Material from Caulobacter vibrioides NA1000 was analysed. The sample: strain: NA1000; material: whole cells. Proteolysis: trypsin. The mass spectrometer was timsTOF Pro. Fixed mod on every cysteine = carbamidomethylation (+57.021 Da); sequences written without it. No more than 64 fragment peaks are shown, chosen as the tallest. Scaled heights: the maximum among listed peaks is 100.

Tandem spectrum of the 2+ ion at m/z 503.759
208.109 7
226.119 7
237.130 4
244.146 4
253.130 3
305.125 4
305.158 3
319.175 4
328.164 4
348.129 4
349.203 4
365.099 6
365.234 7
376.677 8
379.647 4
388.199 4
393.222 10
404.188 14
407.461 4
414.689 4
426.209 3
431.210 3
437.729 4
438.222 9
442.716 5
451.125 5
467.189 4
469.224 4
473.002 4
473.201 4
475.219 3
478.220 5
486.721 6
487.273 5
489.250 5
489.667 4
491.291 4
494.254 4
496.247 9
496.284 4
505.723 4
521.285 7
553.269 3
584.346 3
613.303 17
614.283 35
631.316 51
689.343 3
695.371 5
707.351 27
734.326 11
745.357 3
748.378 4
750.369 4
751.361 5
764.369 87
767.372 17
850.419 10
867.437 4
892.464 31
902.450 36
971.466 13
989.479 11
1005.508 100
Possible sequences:
  NKGGEQAFR (prob. 0.99)
Molecular formula: C42H67N15O14
Backbone bonds with an ion: 5 of 8
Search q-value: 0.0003
Protein match: Lysophospholipid acyltransferase (CCNA_00306, A0A0H3C491)
Protein positions: 115-123
Organism: Caulobacter vibrioides
Neutral mass: 1005.503 Da
Peak assignments: 226.119: b2-NH3, 305.158: y2-NH3, 393.222: y3, 437.729: y8-H2O++, 438.222: y8-NH3++, 521.285: y4, 614.283: b6, 689.343: y6-H2O, 707.351: y6, 764.369: y7, 892.464: y8